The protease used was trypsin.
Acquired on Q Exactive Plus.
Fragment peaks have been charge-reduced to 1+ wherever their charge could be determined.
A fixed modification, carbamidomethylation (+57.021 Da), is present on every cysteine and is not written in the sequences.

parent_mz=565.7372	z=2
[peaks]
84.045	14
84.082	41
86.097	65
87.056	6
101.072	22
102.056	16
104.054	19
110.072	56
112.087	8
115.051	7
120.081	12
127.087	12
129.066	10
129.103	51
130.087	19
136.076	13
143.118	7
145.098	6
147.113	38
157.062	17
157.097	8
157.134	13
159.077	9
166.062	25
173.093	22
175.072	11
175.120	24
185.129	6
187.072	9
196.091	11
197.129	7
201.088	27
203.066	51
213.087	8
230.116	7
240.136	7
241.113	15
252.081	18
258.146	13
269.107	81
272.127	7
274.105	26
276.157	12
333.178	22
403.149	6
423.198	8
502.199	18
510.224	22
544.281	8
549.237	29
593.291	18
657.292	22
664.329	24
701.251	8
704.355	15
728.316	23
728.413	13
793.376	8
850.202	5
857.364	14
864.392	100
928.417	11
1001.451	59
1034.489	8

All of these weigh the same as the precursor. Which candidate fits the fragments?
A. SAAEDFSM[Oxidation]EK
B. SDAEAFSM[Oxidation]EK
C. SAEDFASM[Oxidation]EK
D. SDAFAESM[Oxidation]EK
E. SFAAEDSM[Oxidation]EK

Best fit: B
b and y ion matches: 7 for A, 11 for B, 7 for C, 8 for D and 4 for E.

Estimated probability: 99%
Annotated peaks: 84.045 is imm(E-H2O), 84.082 is imm(K-NH3), 102.056 is imm(E), 104.054 is imm(M), 120.081 is imm(F), 129.103 is y1-H2O, 130.087 is y1-NH3, 147.113 is y1, 175.072 is a2, 203.066 is b2, 258.146 is y2-H2O, 272.127 is internal-AEA, 274.105 is b3, 276.157 is y2, 403.149 is b4, 423.198 is y3, 510.224 is y4, 593.291 is y5-CH4SO, 657.292 is y5, 664.329 is y6-CH4SO, 728.316 is y6, 793.376 is y7-CH4SO, 857.364 is y7, 928.417 is y8